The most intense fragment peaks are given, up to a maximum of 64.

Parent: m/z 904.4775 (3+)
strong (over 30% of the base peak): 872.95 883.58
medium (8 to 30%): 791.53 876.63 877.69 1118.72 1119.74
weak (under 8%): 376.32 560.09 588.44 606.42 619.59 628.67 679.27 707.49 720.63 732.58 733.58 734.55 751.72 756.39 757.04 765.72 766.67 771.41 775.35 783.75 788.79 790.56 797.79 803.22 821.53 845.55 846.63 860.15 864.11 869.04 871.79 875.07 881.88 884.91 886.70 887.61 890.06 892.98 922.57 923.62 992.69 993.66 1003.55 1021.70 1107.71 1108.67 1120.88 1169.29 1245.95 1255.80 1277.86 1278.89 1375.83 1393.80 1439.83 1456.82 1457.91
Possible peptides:
  [TMT6plex]-QNFLLFDM[Oxidation]TTHPVTNTTEK[TMT6plex], 99%
Modified residues: a TMT 6/10/11-plex tag on the N-terminus, oxidation on M8 and a TMT 6/10/11-plex tag on K19
Chemical formula: C115[13C]8H193N27[15N]2O37S
Mass error: +2.4 ppm
Share of listed intensity explained: 28%
Backbone bonds with an ion: 13 of 18
Protein's organism: Homo sapiens
Measured neutral mass: 2710.411 Da
Annotation: y8 (1118.72), y8+i (1119.74), y1 (376.32), y3-18 (588.44), y12^2 (803.22), b7 (1107.71), y6 (922.57), b7+i (1108.67), b5 (845.55), y5 (821.53), y11 (1457.91), y6+i (923.62), b6 (992.69), b10 (1456.82), y7 (1021.70), b4 (732.58), y4 (707.49), y3 (606.42), y9 (1255.80)

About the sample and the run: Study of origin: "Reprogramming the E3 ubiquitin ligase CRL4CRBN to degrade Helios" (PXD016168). The biological material was derived from Homo sapiens. Experimental condition: run type: fraction series; strain: Jurkat; material: cells; health: T-cell acute lymphoblastic leukemia cell line; time: 4 hours; tmt channels: vehicle (DMSO) x3, ALV1 1 µM, ALV2 1 µM; fraction: 18. Peptides were produced with trypsin as the protease. Fragment spectra were generated by CID and measured on Orbitrap Fusion Lumos. MS2 resolution: low (0.5 m/z tolerance).